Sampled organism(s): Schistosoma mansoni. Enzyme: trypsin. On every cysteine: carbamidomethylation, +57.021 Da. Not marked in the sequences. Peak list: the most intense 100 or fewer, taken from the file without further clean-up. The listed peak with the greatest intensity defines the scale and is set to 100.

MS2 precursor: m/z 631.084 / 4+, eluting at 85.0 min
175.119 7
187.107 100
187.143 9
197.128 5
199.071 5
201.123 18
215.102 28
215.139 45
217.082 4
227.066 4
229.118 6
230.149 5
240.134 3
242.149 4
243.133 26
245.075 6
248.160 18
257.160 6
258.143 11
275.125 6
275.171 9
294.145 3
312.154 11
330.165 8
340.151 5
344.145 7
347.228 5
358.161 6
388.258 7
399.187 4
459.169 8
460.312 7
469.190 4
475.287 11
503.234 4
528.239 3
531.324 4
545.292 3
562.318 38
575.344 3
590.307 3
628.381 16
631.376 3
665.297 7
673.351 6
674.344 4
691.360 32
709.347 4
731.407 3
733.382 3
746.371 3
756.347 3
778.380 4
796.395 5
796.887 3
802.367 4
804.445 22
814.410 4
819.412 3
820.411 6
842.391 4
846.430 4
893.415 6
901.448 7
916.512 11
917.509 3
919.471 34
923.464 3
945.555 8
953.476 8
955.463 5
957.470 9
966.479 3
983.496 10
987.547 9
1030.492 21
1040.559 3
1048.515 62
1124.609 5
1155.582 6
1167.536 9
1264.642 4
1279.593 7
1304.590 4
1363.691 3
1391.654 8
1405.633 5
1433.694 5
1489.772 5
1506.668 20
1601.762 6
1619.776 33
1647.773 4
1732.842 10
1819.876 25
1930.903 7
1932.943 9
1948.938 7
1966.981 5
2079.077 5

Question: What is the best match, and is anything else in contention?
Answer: LESILTTHHHLDHAGGNLDLVTK [0.99]

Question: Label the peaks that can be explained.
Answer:
- 248.16: y2
- 347.23: y3
- 460.31: y4
- 575.34: y5
- 916.51: y9
- 987.55: y10
- 1124.61: y11
- 1489.77: y14
- 983.50: y18++
- 2079.08: y19
- 243.13: b2
- 330.17: b3
- 230.15: y2-H2O
- 312.15: b3-H2O
- 215.14: a2
- 917.51: y9 isotope

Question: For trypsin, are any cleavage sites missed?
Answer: No site was missed.

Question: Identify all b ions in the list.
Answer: b2 and b3.

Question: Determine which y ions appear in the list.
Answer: y2, y3, y4, y5, y9, y10, y11, y14, y18 and y19.